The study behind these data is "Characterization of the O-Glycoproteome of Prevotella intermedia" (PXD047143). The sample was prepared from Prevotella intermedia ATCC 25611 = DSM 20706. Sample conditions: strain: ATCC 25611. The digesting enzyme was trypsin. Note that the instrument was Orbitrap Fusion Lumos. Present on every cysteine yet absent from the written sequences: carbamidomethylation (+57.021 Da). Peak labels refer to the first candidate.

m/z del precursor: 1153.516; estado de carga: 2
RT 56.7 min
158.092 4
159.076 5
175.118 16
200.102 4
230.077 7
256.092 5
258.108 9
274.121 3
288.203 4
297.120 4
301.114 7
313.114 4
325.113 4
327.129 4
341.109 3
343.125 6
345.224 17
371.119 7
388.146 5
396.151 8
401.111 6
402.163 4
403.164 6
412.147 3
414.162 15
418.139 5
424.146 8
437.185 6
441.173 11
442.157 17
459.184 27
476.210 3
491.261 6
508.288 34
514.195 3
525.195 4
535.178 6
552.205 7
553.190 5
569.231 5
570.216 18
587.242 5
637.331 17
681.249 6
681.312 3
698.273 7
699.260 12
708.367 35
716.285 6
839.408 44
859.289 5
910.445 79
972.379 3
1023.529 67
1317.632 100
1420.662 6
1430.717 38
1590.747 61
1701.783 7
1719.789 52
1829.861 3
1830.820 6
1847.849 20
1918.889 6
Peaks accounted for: 158.092 -> y1-NH3; 159.076 -> b2; 175.118 -> y1; 200.102 -> int(AQ); 230.077 -> int(DN); 256.092 -> b3-H2O; 258.108 -> int(QE); 274.121 -> int(CL); 288.203 -> y2; 301.114 -> int(DNA); 345.224 -> y3; 371.119 -> b4-NH3; 388.146 -> b4; 402.163 -> int(TDNA); 403.164 -> int(ECL); 418.139 -> int(QEC); 437.185 -> int(CLY); 441.173 -> b5-H2O; 442.157 -> b5-NH3; 459.184 -> b5; 491.261 -> y4-NH3; 508.288 -> y4; 569.231 -> b6-H2O; 570.216 -> b6-NH3; 587.242 -> b6; 637.331 -> y5; 698.273 -> b7-H2O; 699.260 -> b7-NH3; 708.367 -> y6; 716.285 -> b7; 839.408 -> y7; 859.289 -> b8-NH3; 910.445 -> y8; 972.379 -> b9-NH3; 1023.529 -> y9; 1317.632 -> y11; 1430.717 -> y12; 1590.747 -> y13; 1701.783 -> y14-H2O; 1719.789 -> y14; 1830.820 -> y15-NH3; 1847.849 -> y15; 1918.889 -> y16
Suggested sequence: GTDNAQECLYMLAMAEYGLR
Confidence in the match: 99%
Close rivals: -
Mods: only the fixed ones | Formula: C97H152N26O33S3 | Calculated monoisotopic mass: 2305.0177 Da | Intensity explained: 88% | Bonds covered: 16 of 19 | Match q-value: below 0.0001 | Neutral mass: 2305.017 Da | Order not fixed by the main ion series: G1-T2, D3-N4, Y10-M11